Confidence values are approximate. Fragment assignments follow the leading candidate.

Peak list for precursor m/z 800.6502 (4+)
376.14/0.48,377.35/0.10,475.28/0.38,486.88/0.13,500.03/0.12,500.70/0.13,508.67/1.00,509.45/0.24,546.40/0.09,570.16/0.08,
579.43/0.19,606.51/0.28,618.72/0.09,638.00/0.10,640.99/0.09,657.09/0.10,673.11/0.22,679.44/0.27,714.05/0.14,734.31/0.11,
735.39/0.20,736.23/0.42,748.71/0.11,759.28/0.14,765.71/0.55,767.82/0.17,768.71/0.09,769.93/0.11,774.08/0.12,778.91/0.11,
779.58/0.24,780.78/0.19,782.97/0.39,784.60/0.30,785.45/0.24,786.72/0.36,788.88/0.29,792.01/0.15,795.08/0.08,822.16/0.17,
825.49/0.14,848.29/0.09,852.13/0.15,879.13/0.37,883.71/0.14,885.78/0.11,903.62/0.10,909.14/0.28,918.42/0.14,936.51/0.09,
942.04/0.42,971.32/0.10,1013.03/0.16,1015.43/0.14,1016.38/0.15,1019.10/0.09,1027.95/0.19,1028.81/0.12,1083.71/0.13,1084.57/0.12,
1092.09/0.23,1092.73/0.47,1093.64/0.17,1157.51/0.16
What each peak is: 376.14 [y1+]; 475.28 [y2+]; 606.51 [y3+]; 734.31 [y4+]; 848.29 [y5+]; 1016.38 [y7+]; 508.67 [y7++]; 1157.51 [b8+]; 579.43 [b8++]; 679.44 [b10++]; 736.23 [b11++]; 786.72 [b12++]; 879.13 [b14++]; 1027.95 [b16++]; 1092.73 [b17++]
Assignment: (+229.16)-AYHEQLSVAEITNAC(+47.98)FEPANQMVK(+229.16) - 0.85
Calculated monoisotopic mass: 3198.5731 Da
Precursor error: -0.4 ppm
Order taken from the database: A1-V8, A9-E10, N13-A14, C15-F16, P18-A19

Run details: The sample material stems from Mus musculus. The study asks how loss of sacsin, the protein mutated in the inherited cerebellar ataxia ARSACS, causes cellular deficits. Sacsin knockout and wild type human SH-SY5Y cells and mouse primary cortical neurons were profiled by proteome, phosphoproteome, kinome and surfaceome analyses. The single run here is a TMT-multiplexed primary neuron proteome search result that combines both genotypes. Proteins were digested with trypsin. Tandem mass spectra were obtained by CID. Fragment m/z values are accurate only to about 0.5.